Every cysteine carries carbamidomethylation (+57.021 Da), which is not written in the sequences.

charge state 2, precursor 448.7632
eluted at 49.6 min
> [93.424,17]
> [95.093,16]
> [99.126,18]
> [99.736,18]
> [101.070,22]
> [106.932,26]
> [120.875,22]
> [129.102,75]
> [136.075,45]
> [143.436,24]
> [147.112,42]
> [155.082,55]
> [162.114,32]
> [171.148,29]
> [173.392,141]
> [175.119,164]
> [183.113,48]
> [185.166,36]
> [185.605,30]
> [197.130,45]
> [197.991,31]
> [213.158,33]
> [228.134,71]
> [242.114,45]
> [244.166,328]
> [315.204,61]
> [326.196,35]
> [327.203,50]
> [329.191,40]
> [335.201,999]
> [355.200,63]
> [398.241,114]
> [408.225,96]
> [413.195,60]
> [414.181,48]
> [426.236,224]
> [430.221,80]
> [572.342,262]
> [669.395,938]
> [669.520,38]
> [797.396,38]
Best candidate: AGVPGSLAPK (98%)
Modifications: none
Monoisotopic mass: 895.5127 Da
Mass error: -1.0 ppm
Explained intensity: 72%
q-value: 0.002
Observed mass: 895.512 Da
Residues the ladder does not order: A1-V3, G5-L7
Peak identities:
> [93.424,17] none
> [95.093,16] none
> [99.126,18] none
> [99.736,18] none
> [101.070,22] a2
> [106.932,26] none
> [120.875,22] none
> [129.102,75] y1-H2O
> [136.075,45] none
> [143.436,24] none
> [147.112,42] y1
> [155.082,55] internal-PG
> [162.114,32] none
> [171.148,29] none
> [173.392,141] none
> [175.119,164] none
> [183.113,48] none
> [185.166,36] none
> [185.605,30] none
> [197.130,45] internal-VP
> [197.991,31] none
> [213.158,33] none
> [228.134,71] b3
> [242.114,45] internal-PGS
> [244.166,328] y2
> [315.204,61] y3
> [326.196,35] y7-H2O^2
> [327.203,50] none
> [329.191,40] none
> [335.201,999] y7^2
> [355.200,63] internal-PGSL
> [398.241,114] none
> [408.225,96] none
> [413.195,60] none
> [414.181,48] none
> [426.236,224] internal-PGSLA
> [430.221,80] none
> [572.342,262] y6
> [669.395,938] y7
> [669.520,38] none
> [797.396,38] none

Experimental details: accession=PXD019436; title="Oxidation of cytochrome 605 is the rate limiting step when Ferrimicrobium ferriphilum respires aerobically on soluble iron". The biological source of the sample is Ferrimicrobium acidiphilum DSM 19497. The study asks which respiratory proteins let the acidophilic actinobacterium Ferrimicrobium acidiphilum oxidise extracellular ferrous iron, combining in situ absorbance kinetics on intact cells with genomic and proteomic analysis. For the proteome, a single cell pellet was digested and fractionated offline into 12 fractions, each analysed by LC-MS/MS. Conditions of this sample: run type: fraction series; strain: DSM 19497; material: cells; fraction: basic reverse phase fraction 01. The proteins underwent trypsin digestion. Mass spectrometer Orbitrap Fusion, fragmentation HCD.